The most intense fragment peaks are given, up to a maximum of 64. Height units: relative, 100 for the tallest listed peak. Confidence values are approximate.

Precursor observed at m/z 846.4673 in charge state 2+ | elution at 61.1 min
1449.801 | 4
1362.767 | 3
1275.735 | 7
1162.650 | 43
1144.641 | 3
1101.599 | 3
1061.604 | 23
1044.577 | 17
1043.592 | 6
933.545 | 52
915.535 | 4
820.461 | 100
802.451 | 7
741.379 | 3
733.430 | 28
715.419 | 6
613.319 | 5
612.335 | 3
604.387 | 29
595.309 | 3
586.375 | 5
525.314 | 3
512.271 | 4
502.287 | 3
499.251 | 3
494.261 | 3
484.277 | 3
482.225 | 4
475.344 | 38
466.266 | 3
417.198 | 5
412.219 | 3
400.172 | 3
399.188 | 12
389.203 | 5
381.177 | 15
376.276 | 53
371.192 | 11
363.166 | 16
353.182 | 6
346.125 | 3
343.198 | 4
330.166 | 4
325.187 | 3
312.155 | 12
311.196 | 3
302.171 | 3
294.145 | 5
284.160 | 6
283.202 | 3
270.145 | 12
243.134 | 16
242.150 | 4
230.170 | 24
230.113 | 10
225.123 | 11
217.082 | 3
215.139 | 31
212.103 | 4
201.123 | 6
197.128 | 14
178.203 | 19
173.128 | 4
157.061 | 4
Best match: EISSLTQLSEEVK(tmt) (very strong)
Precursor mass error: +0.5 ppm
Intensity explained: 80%
Cleavages seen: 11 of 12
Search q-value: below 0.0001
Protein match: Golgb1 protein (Golgb1, B2RWW2)
Protein's organism: Mus musculus
Assigned peaks: y(1) = 376.28, y(2) = 475.34, y(3) = 604.39, y(4) = 733.43, y(5) = 820.46, y(6) = 933.55, y(7) = 1061.60, y(8) = 1162.65, y(9) = 1275.74, y(10) = 1362.77, y(11) = 1449.80, b(2) = 243.13, b(3) = 330.17, b(4) = 417.20, y(3)-18 = 586.38, y(4)-18 = 715.42, y(5)-18 = 802.45, y(6)-18 = 915.54, y(7)-18 = 1043.59, y(7)-17 = 1044.58, y(8)-18 = 1144.64, b(2)-18 = 225.12, b(3)-18 = 312.16, b(4)-18 = 399.19, b(5)-18 = 512.27, b(6)-18 = 613.32, b(7)-18 = 741.38, a(2) = 215.14, a(3) = 302.17, a(4) = 389.20, int. IS-28 = 173.13, int. IS = 201.12, int. TQ-18 = 212.10, int. SE = 217.08, int. TQ = 230.11, int. QL = 242.15, int. LTQ-18 = 325.19, int. LTQ = 343.20, int. SEE = 346.13, cleaved tag = 230.17

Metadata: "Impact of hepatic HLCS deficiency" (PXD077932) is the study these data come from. The sample derives from Mus musculus. Recorded for this sample: run type: fraction series; material: liver; genotype: Hlcs floxed; time: 24 h fasted; tmt mix: eGFP-injected control and iCre-injected Hlcs liver knockout; fraction: 21. The proteins were cleaved with trypsin. Spectra were acquired by HCD fragmentation; the instrument was Orbitrap Fusion Lumos.